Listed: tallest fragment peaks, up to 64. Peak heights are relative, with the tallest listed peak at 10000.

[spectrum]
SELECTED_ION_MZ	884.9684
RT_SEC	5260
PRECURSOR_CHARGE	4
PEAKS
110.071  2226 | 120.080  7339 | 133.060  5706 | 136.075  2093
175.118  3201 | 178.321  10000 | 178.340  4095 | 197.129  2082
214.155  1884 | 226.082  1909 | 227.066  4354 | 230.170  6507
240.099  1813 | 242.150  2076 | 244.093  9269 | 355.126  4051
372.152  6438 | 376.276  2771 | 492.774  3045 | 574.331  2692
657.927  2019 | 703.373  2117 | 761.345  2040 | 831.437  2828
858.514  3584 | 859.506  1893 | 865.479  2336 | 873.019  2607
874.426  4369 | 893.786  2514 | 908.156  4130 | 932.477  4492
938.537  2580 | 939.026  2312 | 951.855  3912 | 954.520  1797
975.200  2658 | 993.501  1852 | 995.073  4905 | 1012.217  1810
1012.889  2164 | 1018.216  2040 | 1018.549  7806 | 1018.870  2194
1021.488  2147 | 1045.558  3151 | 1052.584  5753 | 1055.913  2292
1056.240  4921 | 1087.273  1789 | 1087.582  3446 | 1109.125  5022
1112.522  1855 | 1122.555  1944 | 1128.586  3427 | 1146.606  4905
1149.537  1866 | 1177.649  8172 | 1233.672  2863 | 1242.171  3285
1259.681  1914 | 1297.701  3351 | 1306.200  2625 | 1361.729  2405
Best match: DQQLEALQQEHLDLMK[TMT6plex]QLTLTQEALQSR (0.99)
Modified residues: a TMT 6/10/11-plex tag on K16
Mass error: -1.8 ppm
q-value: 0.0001
From protein: Golgin subfamily A member 3 (GOLGA3, Q08378)
Protein's organism: Homo sapiens
Neutral mass: 3535.844 Da
Annotation: 110.07 [imm(H)] | 175.12 [y1] | 214.16 [QL-CO internal] | 226.08 [b2-H2O] | 227.07 [b2-NH3] | 230.17 [cleaved tag] | 242.15 [QL internal] | 244.09 [b2] | 355.13 [b3-NH3] | 372.15 [b3] | 574.33 [y5] | 703.37 [y6] | 831.44 [y7] | 873.02 [y13 2+] | 932.48 [y8] | 938.54 [y14 2+] | 975.20 [y23 3+] | 995.07 [y15 2+] | 1018.22 [y24 3+] | 1045.56 [y9] | 1052.58 [y16 2+] | 1055.91 [y25 3+] | 1056.24 [y25 3+ isotope] | 1109.13 [y17 2+] | 1128.59 [y10-H2O] | 1146.61 [y10] | 1177.65 [y18 2+] | 1233.67 [y19-NH3 2+] | 1242.17 [y19 2+] | 1259.68 [y11] | 1297.70 [y20-NH3 2+] | 1306.20 [y20 2+] | 1361.73 [y21-NH3 2+]

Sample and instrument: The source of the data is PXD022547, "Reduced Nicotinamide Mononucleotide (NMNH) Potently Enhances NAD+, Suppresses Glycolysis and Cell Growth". Organism of origin: Homo sapiens. Proteins extracted in 8 M urea, reduced, alkylated, trypsin digested 14 h, TMT sixplex labelled, pooled, desalted, HPLC fractionated; nano-LC-MS/MS on Orbitrap Fusion Lumos in data-dependent acquisition. Sample conditions: material: cultured cells. Cleavage enzyme: trypsin. Spectra were recorded on Orbitrap Fusion Lumos using HCD fragmentation.